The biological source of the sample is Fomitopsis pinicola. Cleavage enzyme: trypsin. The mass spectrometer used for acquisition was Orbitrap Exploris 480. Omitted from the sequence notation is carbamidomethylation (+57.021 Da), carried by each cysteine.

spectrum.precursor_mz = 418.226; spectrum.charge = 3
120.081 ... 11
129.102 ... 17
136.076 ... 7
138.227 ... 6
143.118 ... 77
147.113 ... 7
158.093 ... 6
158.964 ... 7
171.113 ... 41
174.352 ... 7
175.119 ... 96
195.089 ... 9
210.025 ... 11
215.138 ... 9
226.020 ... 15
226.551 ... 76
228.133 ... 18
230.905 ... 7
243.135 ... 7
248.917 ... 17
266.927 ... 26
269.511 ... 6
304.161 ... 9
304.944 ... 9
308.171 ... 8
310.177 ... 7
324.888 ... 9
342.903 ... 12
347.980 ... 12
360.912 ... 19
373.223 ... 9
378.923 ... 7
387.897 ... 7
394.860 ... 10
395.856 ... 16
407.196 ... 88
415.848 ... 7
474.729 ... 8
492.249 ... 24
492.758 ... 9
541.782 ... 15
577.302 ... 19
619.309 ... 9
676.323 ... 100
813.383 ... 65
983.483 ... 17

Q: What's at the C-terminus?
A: Residue: arginine (R).

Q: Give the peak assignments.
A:
175.119,y1
304.161,y2
619.309,y5
676.323,y6
813.383,y7
407.196,y7^2
983.483,y9
492.249,y9^2
541.782,y10^2
577.302,y11^2
171.113,b2
158.093,y1-17
143.118,a2
195.089,int(HG)
215.138,int(IE-28)
228.133,int(AVG)
243.135,int(IE)
308.171,int(GIH)

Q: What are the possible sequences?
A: VAVGIHGSDIER, probability 0.99

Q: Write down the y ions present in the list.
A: y1, y2, y5, y6, y7, y9, y10 and y11.

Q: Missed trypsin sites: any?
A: No missed cleavages.

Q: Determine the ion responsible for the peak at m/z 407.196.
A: At m/z 407.196: y7^2, corresponding to the last 7 residues (HGSDIER), charge 2+.